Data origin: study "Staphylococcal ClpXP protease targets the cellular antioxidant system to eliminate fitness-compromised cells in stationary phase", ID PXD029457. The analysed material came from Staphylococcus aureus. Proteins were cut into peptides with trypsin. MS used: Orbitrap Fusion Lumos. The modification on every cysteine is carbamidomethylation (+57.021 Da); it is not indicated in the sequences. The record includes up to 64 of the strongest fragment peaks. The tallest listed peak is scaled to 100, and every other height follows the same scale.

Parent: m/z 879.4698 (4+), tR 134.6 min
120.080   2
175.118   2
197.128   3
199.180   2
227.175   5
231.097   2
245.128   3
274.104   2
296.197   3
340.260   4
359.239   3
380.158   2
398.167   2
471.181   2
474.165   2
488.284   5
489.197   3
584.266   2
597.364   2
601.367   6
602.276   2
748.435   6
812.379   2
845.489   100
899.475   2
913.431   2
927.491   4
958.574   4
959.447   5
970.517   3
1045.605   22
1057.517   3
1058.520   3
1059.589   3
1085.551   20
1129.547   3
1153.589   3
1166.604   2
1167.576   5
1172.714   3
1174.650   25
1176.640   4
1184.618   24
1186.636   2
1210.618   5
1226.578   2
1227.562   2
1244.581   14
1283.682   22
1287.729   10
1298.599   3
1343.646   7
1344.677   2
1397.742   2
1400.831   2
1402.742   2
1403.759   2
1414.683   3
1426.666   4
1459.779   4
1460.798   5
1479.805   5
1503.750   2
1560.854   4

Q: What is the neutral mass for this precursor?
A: 3513.850 Da. Working: subtract the proton mass 1.00728 from the m/z, then multiply by 4.

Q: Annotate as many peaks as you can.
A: F immonium at 120.080, y1 at 175.118, a2 at 199.180, b2 at 227.175, internal TE at 231.097, internal PF at 245.128, internal GES at 274.104, b3 at 340.260, y3 at 359.239, y4 at 488.284, b6 at 597.364, y5 at 601.367, y6 at 748.435, y7 at 845.489, b9 at 899.475, y8 at 958.574, b10 at 970.517, y9 at 1045.605, b11 at 1085.551, b12-H2O at 1166.604, b12-NH3 at 1167.576, y10 at 1174.650, b12 at 1184.618, b13 at 1283.682, y11 at 1287.729, y12 at 1402.742, y13 at 1459.779, b15-H2O at 1479.805

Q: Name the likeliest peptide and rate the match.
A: LLLAGESTNADVVITEIGGTTGDIESLPFIEAIR
Confidence in the match: 0.99

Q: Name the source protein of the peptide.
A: CTP synthase (pyrG, P65923), residues 126 to 159.

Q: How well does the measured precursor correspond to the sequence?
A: Calculated m/z: 879.4686; error: +1.3 ppm.

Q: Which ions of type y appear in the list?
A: y1, y3, y4, y5, y6, y7, y8, y9, y10, y11, y12 and y13.

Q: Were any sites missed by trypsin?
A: Count: 0.